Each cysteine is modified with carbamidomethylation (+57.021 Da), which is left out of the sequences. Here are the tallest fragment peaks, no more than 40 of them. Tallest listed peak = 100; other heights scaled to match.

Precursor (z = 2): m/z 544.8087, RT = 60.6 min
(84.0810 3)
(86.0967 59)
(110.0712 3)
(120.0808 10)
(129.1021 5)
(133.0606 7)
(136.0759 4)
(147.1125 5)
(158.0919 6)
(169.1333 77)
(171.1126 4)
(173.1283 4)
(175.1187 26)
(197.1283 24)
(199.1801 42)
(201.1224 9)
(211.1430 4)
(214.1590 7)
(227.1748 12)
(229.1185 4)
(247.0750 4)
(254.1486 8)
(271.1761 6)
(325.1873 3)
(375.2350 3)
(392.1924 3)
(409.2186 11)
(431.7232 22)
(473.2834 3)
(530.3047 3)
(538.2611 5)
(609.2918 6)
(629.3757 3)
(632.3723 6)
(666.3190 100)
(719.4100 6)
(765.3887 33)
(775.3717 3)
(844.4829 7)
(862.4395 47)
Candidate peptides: {"ILPVGAESFR": "99%"}
Modifications: none; Chemical formula: C50H81N13O14; Theoretical neutral mass: 1087.6026 Da; Explained intensity: 83%; Cleavages seen: 7 of 9; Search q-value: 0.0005; Peptide ends: one end was not made by the enzyme
Ions assigned:
(84.0810 3) <unknown>
(86.0967 59) <immonium L/I>
(110.0712 3) <unknown>
(120.0808 10) <immonium F>
(129.1021 5) <unknown>
(133.0606 7) <unknown>
(136.0759 4) <unknown>
(147.1125 5) <unknown>
(158.0919 6) <y(1)-NH3>
(169.1333 77) <int PV-CO>
(171.1126 4) <unknown>
(173.1283 4) <unknown>
(175.1187 26) <y(1)>
(197.1283 24) <int PV>
(199.1801 42) <a(2)>
(201.1224 9) <unknown>
(211.1430 4) <int LP>
(214.1590 7) <unknown>
(227.1748 12) <b(2)>
(229.1185 4) <unknown>
(247.0750 4) <unknown>
(254.1486 8) <int PVG>
(271.1761 6) <unknown>
(325.1873 3) <int PVGA>
(375.2350 3) <unknown>
(392.1924 3) <y(3)-NH3>
(409.2186 11) <y(3)>
(431.7232 22) <y(8)++>
(473.2834 3) <unknown>
(530.3047 3) <unknown>
(538.2611 5) <y(4)>
(609.2918 6) <y(5)>
(629.3757 3) <unknown>
(632.3723 6) <unknown>
(666.3190 100) <y(6)>
(719.4100 6) <unknown>
(765.3887 33) <y(7)>
(775.3717 3) <unknown>
(844.4829 7) <unknown>
(862.4395 47) <y(8)>

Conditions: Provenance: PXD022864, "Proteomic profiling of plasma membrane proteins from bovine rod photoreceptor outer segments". Species listed for the study: Bos taurus and Mus musculus. The sample: material: retina serial section; section number: 4. enzyme=trypsin. Instrument: Q Exactive HF; fragmentation: HCD.